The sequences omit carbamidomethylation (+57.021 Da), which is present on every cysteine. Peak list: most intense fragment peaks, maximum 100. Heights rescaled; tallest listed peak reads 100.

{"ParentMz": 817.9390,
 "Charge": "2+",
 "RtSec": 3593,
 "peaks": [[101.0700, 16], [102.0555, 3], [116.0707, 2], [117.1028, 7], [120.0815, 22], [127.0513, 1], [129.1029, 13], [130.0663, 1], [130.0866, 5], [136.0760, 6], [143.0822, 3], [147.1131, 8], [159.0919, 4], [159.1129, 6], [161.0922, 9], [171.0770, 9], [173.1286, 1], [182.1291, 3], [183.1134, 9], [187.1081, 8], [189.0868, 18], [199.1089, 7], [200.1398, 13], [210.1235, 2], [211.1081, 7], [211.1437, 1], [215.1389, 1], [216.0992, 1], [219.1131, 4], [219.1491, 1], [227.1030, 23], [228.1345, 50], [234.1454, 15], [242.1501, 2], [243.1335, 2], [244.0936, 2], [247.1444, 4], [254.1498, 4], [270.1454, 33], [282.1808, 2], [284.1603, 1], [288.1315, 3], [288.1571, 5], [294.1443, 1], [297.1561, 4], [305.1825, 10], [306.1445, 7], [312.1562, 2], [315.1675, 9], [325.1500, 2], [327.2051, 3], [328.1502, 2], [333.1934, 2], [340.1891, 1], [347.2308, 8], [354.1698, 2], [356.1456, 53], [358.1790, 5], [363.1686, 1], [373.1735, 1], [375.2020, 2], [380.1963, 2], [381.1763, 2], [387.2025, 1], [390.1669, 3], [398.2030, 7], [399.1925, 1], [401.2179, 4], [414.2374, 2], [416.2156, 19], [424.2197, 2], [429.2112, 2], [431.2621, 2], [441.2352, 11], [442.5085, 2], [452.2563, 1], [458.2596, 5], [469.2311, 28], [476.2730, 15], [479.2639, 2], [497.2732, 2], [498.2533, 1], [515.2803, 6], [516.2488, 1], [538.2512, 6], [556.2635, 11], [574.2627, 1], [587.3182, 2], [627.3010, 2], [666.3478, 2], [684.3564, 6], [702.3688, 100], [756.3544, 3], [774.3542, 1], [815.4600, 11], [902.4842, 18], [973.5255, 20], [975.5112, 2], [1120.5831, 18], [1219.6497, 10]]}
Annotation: [(101.0700, "imm Q"), (102.0555, "imm E"), (120.0815, "imm F"), (129.1029, "y1-H2O"), (130.0866, "y1-NH3"), (147.1131, "y1"), (159.1129, "SV-CO internal"), (161.0922, "a2"), (171.0770, "b2-H2O"), (187.1081, "SV internal"), (189.0868, "b2"), (199.1089, "PE-CO internal"), (200.1398, "VQ-CO internal"), (211.1437, "LP internal"), (215.1389, "EI-CO internal"), (219.1131, "FA internal"), (219.1491, "VF-CO internal"), (227.1030, "PE internal"), (228.1345, "VQ internal"), (234.1454, "y2"), (243.1335, "EI internal"), (247.1444, "VF internal"), (270.1454, "b3-H2O"), (288.1571, "b3"), (297.1561, "SVQ-H2O internal"), (306.1445, "FAS internal"), (315.1675, "SVQ internal"), (327.2051, "VQV internal"), (340.1891, "LPE internal"), (347.2308, "y3"), (356.1456, "PEE internal"), (375.2020, "QVF internal"), (398.2030, "b4-H2O"), (399.1925, "b4-NH3"), (414.2374, "SVQV internal"), (416.2156, "b4"), (458.2596, "y4-H2O"), (469.2311, "LPEE internal"), (476.2730, "y4"), (497.2732, "b5-H2O"), (498.2533, "b5-NH3"), (515.2803, "b5"), (556.2635, "PEEIS internal"), (684.3564, "y6-H2O"), (702.3688, "y6"), (815.4600, "y7"), (902.4842, "y8"), (973.5255, "y9"), (1120.5831, "y10"), (1219.6497, "y11")]
Interpretation: TSVQVFASLPEEISK
Assignment confidence: very strong
Mods: none; Chemical formula: C73H119N17O25

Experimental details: The sample: material: cell pellet. The peptides come from proteins digested with trypsin. The spectra were recorded on Q Exactive.